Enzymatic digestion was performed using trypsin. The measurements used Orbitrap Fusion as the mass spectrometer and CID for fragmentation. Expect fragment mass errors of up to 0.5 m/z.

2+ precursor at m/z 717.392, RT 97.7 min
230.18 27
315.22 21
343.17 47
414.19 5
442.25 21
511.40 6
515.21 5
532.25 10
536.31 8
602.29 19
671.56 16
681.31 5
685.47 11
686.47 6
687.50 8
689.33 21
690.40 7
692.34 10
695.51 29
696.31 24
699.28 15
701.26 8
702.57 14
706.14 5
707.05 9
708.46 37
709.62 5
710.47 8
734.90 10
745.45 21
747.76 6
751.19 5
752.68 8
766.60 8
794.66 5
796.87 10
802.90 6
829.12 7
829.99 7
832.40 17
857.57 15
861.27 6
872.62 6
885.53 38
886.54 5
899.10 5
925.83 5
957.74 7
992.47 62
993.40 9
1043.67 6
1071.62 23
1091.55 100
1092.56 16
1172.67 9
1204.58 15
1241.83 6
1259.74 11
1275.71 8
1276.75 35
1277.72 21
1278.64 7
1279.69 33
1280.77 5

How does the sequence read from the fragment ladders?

The neutral mass is 1432.769 Da for the 2+ precursor at m/z 717.392.

In the y series, reading runs from the C-terminus and begins at water plus a proton (19.018):
y? 745.45: +726.43 = residues left unassigned
y? 832.40: +86.95 = S
y? 992.47: +160.07 = C(+57.02)
y? 1091.55: +99.08 = V
The gap from the last y ion to the whole peptide (MH+) is 342.23, which corresponds to L/I with the terminal +229.16

The b series is read from the N-terminus and starts from a proton (1.007):
b1 343.17: +342.16 = L/I with the terminal +229.16
b2 442.25: +99.08 = V
b3 602.29: +160.04 = C(+57.02)
b4 689.33: +87.04 = S
b6 885.53: +196.20 = a gap consistent with P + V
b7 1071.62: +186.09 = W
b8 1172.67: +101.05 = T
b9 1259.74: +87.07 = S
Subtract the last b ion from the whole peptide (MH+, less water): 156.03 = R

So far the sequence reads (+229.16)-LVC(+57.02)S{196.20}WTSR, with masses in place of the unread parts. Mass does not tell L from I, so L stands for either.

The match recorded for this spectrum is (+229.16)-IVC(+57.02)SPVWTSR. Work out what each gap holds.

196.20 = PV (calculated 196.121)
The whole peptide comes to 1432.770 Da, against 1432.769 measured.

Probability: 0.99
Matched peaks:
1091.55 → y9
992.47 → y8
343.17 → b1
885.53 → b6
708.46 → p-H2O^2
1071.62 → b7
442.25 → b2
689.33 → b4
745.45 → y6
315.22 → a1
602.29 → b3
832.40 → y7
1092.56 → y9 M+1
1259.74 → b9
532.25 → y4-NH3
1172.67 → b8
993.40 → y8 M+1
690.40 → b4 M+1
1043.67 → a7
886.54 → b6 M+1
414.19 → a2